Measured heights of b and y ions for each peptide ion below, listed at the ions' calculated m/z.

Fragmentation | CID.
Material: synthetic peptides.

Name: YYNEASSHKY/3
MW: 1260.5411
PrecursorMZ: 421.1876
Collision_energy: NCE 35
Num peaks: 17
182.08 5 y1+
267.64 2 y4++
310.18 4 y2+
311.15 4 y5++
327.13 10 b2+
346.67 11 y6++
411.19 3 y7++
441.18 2 b3+
447.24 2 y3+
468.21 100 y8++
534.27 4 y4+
540.74 6 b9++
549.75 47 y9++
570.22 8 b4+
621.30 6 y5+
641.26 2 b5+
692.34 4 y6+

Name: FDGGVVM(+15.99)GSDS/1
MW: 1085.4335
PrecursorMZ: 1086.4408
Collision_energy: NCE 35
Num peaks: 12
476.21 3 b5+
512.17 46 y5+
575.28 19 b6+
611.23 32 y6+
710.30 3 y7+
722.32 39 b7+
767.32 7 y8+
779.34 11 b8+
824.35 34 y9+
866.37 24 b9+
939.37 5 y10+
981.40 100 b10+

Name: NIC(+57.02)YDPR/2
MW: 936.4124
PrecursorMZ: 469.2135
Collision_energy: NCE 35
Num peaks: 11
175.12 3 y1+
228.13 17 b2+
272.17 100 y2+
355.65 3 y5++
387.20 3 y3+
388.16 12 b3+
412.19 3 y6++
550.26 11 y4+
551.23 4 b4+
666.26 77 b5+
710.29 71 y5+

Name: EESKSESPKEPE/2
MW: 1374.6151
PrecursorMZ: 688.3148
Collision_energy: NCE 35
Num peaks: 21
245.11 3 y2+
259.09 21 b2+
374.16 100 y3+
451.71 1 y8++
474.22 1 b4+
501.74 6 b9++
502.25 6 y4+
515.76 3 y9++
559.27 5 y10++
561.25 19 b5+
566.26 5 b10++
599.30 3 y5+
614.79 69 b11++
623.79 41 y11++
777.33 1 b7+
815.38 49 y7+
874.38 11 b8+
902.41 3 y8+
1002.47 90 b9+
1131.52 1 b10+
1228.57 2 b11+

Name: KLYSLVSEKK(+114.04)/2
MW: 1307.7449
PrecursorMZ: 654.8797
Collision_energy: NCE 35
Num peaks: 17
242.19 7 b2+
261.16 27 y1+
389.25 19 y2+
405.25 8 b3+
492.28 6 b4+
518.29 12 y3+
534.29 4 y8++
590.83 8 y9++
605.37 100 b5+
704.43 92 b6+
791.47 9 b7+
817.48 20 y6+
904.51 38 y7+
920.51 18 b8+
1048.60 27 b9+
1067.57 59 y8+
1180.66 29 y9+

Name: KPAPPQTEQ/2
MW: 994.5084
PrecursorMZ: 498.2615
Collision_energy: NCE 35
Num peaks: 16
147.08 20 y1+
226.15 36 b2+
276.12 7 y2+
297.19 50 b3+
360.71 3 b7++
377.17 23 y3+
394.24 9 b4+
425.23 10 b8++
491.30 5 b5+
602.28 12 y5+
619.36 50 b6+
699.33 89 y6+
720.40 29 b7+
770.37 41 y7+
849.45 100 b8+
867.42 1 y8+